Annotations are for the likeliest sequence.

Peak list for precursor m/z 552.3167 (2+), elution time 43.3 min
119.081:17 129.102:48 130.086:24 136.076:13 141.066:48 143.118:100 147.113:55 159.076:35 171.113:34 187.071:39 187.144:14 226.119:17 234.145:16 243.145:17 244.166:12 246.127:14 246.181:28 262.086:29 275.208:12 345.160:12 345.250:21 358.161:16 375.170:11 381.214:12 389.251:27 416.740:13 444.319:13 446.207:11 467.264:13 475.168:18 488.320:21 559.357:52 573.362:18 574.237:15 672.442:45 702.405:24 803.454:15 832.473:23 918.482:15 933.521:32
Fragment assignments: 147.113 [y1 +K]; 275.208 [y2 +K]; 389.251 [y3 +N]; 488.320 [y4 +V]; 559.357 [y5 +A]; 672.442 [y6 +I]; 832.473 [y7 +C(cam)]; 416.740 [y7²⁺]; 933.521 [y8 +T]; 467.264 [y8²⁺]; 171.113 [b2 +GI]; 129.102 [y1-H2O]; 130.086 [y1-NH3]; 143.118 [a2]; 244.166 [a3]; 243.145 [NK internal]; 262.086 [TC(cam) internal]; 345.160 [C(cam)IA internal]; 375.170 [ITC(cam) internal]; 446.207 [TC(cam)IA internal]
Proposed sequence: GITC(cam)IAVNKK (very strong, 99%)
Chemical formula: C47H86N14O14S; Theoretical neutral mass: 1102.6169 Da; Precursor error: +1.8 ppm; Cleavages seen: 8 of 9; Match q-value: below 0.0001; Protein: ABC transporter, solute-binding protein (potD, D5RAM6); Position in protein: 130-139; Neutral mass: 1102.619 Da
Probable second peptide in the scan: ADDTEEVVVK, charge 2, m/z 552.78; its peaks: 187.071 [b2]; 246.181 [y2]; 345.250 [y3]; 444.319 [y4]; 573.362 [y5]; 702.405 [y6]; 803.454 [y7]; 918.482 [y8]

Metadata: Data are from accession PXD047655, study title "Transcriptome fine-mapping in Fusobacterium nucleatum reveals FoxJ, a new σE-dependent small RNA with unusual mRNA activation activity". In terms of species, the sample is from Fusobacterium nucleatum subsp. nucleatum ATCC 23726. The protein sample was treated with trypsin for digestion. The fragmentation method was HCD, and the measurements were made on Orbitrap Fusion.